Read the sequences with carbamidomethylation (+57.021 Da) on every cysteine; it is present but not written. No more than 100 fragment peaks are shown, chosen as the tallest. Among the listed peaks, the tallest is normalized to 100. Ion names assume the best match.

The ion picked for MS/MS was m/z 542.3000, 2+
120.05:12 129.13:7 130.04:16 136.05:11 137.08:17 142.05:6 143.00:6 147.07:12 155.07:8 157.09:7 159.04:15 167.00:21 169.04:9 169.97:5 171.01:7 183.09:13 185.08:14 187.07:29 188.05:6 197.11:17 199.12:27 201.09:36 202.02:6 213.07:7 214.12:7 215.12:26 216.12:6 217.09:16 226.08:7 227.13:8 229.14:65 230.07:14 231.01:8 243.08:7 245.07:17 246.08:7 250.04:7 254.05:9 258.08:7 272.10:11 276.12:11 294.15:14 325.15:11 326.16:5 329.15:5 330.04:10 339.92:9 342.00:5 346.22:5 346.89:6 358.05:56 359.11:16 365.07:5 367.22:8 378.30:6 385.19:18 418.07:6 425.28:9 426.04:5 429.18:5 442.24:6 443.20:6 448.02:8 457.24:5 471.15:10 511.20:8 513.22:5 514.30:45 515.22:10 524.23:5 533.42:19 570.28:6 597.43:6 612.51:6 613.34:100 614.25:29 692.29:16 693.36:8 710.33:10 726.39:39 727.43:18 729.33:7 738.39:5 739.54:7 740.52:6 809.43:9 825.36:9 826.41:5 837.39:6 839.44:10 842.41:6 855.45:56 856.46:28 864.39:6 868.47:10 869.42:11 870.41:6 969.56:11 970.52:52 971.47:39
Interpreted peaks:
613.34  y5
229.14  b2
855.45  y7
358.05  b3
970.52  y8
514.30  y4
971.47  y8 iso1
726.39  y6
201.09  a2
614.25  y5 iso1
856.46  y7 iso1
167.00  y1-H2O
533.42  p-H2O^2
385.19  y3
727.43  y6 iso1
359.11  b3 iso1
185.08  y1
272.10  y2
515.22  y4 iso1
471.15  b4
367.22  y3-H2O
837.39  y7-H2O
570.28  b5
Call: IDEIVEISR[Label:13C(6)15N(4)] [0.99]
Formula: C40[13C]6H80N8[15N]4O17
Error: +0.7 ppm
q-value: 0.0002
Protein match: Fatty aldehyde dehydrogenase HFD1 (HFD1, Q04458)
Location: 17-25
Organism: Saccharomyces cerevisiae
Observed mass: 1082.585 Da

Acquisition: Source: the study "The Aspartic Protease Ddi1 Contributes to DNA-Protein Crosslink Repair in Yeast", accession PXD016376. The analysed material came from Saccharomyces cerevisiae. Sample details: material: chromatin fraction. Proteolysis: trypsin. The mass spectrometer used was Orbitrap Fusion, with HCD as the fragmentation method. Fragment m/z values are accurate only to about 0.5.